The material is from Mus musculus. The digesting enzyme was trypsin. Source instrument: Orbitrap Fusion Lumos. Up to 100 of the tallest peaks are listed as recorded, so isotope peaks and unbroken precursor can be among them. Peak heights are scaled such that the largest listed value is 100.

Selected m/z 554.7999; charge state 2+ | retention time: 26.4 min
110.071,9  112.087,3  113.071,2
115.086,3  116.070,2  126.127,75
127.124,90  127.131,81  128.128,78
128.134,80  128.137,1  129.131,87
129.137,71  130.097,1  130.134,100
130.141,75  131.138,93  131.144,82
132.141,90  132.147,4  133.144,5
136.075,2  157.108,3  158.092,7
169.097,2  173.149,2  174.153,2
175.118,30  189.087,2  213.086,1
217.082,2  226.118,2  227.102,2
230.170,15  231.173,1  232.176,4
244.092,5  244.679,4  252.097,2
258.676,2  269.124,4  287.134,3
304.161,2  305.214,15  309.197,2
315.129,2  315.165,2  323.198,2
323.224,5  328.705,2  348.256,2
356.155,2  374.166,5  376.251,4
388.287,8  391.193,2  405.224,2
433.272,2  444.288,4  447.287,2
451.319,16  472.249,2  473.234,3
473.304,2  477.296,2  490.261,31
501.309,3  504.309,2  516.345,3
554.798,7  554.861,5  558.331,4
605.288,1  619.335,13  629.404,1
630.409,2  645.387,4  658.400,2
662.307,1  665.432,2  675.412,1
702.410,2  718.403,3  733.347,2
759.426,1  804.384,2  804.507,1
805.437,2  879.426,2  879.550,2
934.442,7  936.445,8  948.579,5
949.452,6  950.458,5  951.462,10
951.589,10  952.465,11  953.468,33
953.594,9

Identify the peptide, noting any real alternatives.
- [TMTpro]-AAGDVSER 0.99

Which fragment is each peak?
175.118 [y1], 304.161 [y2], 391.193 [y3], 490.261 [y4], 605.288 [y5], 662.307 [y6], 733.347 [y7], 376.251 [b1], 447.287 [b2], 504.309 [b3], 619.335 [b4], 718.403 [b5], 805.437 [b6], 157.108 [y1-H2O], 158.092 [y1-NH3], 287.134 [y2-NH3], 374.166 [y3-NH3], 472.249 [y4-H2O], 473.234 [y4-NH3], 348.256 [a1], 554.798 [precursor(2+)], 244.092 [int AGD], 112.087 [immonium R-NH3], 305.214 [intact tag], 126.127 [reporter ion], 127.124 [reporter ion], 127.131 [reporter ion], 128.128 [reporter ion], 128.134 [reporter ion], 128.137 [reporter ion], 129.131 [reporter ion], 129.137 [reporter ion], 130.134 [reporter ion], 130.141 [reporter ion], 131.138 [reporter ion], 131.144 [reporter ion], 132.141 [reporter ion], 132.147 [reporter ion], 133.144 [reporter ion]